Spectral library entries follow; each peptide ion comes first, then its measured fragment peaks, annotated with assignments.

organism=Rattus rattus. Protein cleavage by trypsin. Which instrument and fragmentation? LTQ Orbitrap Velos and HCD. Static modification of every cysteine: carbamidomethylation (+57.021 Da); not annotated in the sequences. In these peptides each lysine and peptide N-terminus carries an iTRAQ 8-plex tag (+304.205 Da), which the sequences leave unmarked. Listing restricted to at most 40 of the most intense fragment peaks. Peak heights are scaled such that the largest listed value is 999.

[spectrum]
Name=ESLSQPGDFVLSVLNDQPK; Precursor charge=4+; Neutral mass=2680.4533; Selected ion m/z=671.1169
                  n                mass  Relative intensity               label
                  1             101.071                  99          Q immonium
                  2             201.184                 116
                  3             203.184                  64
                  4             216.099                  75         internal SQ
                  5             219.195                 123
                  6             221.194                  64
                  7             228.135                  71         internal LN
                  8             230.078                  70         internal ND
                  9             270.109                 498        internal PGD
                 10             274.688                 267               y2^2+
                 11             282.182                 104    internal VLS-H2O
                 12             300.192                  57        internal VLS
                 13             305.210                  71         cleaved tag
                 14             343.162                  84        internal LND
                 15             352.199                  54
                 16             361.205                  52
                 17             389.183                 172
                 18             417.178                 217       internal PGDF
                 19             434.253                 342                  b1
                 20             451.316                 292                  y1
                 21             488.252                  98
                 22             503.275                 234              b2-H2O
                 23             516.246                 154      internal PGDFV
                 24             521.285                 408                  b2
                 25             548.369                 999                  y2
                 26             606.375                  77                  a3
                 27             616.360                 119              b3-H2O
                 28             629.330                  64     internal PGDFVL
                 29             634.370                 273                  b3
                 30             659.402                 164
                 31             703.391                 224              b4-H2O
                 32             721.401                 162                  b4
                 33             738.430                  68
                 34             791.458                  62                  y4
                 35             821.466                  63                  a5
                 36             831.450                 179              b5-H2O
                 37             849.460                 500                  b5
                 38             905.500                  74                  y5
                 39            1018.585                  55                  y6
                 40            1118.560                 118                  b8
How sure: high, 99%

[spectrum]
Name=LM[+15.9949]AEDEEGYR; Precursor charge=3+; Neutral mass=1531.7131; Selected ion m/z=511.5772
                  n                mass  Relative intensity               label
                  1             102.055                  85          E immonium
                  2             112.087                  32      R-NH3 immonium
                  3             129.102                  56
                  4             136.076                 118          Y immonium
                  5             143.101                  51
                  6             145.101                  28
                  7             147.110                  38
                  8             153.109                 108
                  9             158.092                  72              y1-NH3
                 10             175.119                 211                  y1
                 11             193.097                  65
                 12             201.184                  62
                 13             203.184                  36
                 14             217.082                  38      internal ED-CO
                 15             219.193                  35
                 16             245.078                  32         internal ED
                 17             272.689                  60
                 18             283.168                  36
                 19             290.146                  27
                 20             304.226                  33
                 21             305.209                  69         cleaved tag
                 22             321.156                  33              y2-NH3
                 23             338.181                  31                  y2
                 24             378.177                  28              y3-NH3
                 25             390.299                  32                  a1
                 26             395.204                 127                  y3
                 27             418.294                 426                  b1
                 28             420.241                  29
                 29             429.089                 146
                 30             445.120                 999
                 31             445.260                  38
                 32             451.309                  29
                 33             501.330                  55            b2-CH4SO
                 34             524.247                  68                  y4
                 35             565.327                 119                  b2
                 36             635.280                  58              y5-H2O
                 37             653.289                 101                  y5
                 38             768.316                 141                  y6
                 39             897.366                  36                  y7
                 40             968.398                  29                  y8
How sure: high, 99%